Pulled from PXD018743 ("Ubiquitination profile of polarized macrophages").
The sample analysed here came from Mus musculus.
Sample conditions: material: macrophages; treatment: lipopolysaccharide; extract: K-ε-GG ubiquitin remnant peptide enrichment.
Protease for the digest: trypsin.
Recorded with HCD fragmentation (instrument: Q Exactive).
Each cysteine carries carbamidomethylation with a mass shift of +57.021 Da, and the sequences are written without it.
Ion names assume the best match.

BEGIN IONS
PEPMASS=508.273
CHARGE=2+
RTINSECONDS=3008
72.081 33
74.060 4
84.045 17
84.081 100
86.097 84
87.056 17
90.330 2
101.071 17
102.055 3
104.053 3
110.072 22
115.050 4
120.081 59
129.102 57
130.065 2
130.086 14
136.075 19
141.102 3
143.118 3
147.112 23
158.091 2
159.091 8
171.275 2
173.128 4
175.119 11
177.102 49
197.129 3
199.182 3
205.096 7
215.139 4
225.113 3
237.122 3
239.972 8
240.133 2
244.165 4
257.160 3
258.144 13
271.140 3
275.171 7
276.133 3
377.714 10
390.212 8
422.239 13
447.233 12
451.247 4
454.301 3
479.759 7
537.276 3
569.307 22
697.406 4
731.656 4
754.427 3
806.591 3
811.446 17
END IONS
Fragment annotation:
147.112: y1+ +K
275.171: y2+ +Q
422.239: y3+ +F
569.307: y4+ +F
811.446: y5+ +K[+114.0429]
479.759: y6++ +F
205.096: b2+ +GF
447.233: b3+ +K[+114.0429]
129.102: y1-H2O+
130.086: y1-NH3+
257.160: y2-H2O+
258.144: y2-NH3+
177.102: a2+
84.045: Q-NH3 immonium
84.081: K-NH3 immonium
101.071: Q immonium
120.081: F immonium
Rank 1: GFK[+114.0429]FFQK
Confidence: 0.99
Modified residues: a diglycine remnant of ubiquitin on K3
Formula: C50H70N12O11
Theoretical neutral mass: 1014.5287 Da
Intensity explained: 59%
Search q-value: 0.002
From protein: Polypyrimidine tract-binding protein 1 (Ptbp1, P17225)
Location: 507-513
Organism: Mus musculus
Residues whose order the peaks leave open: none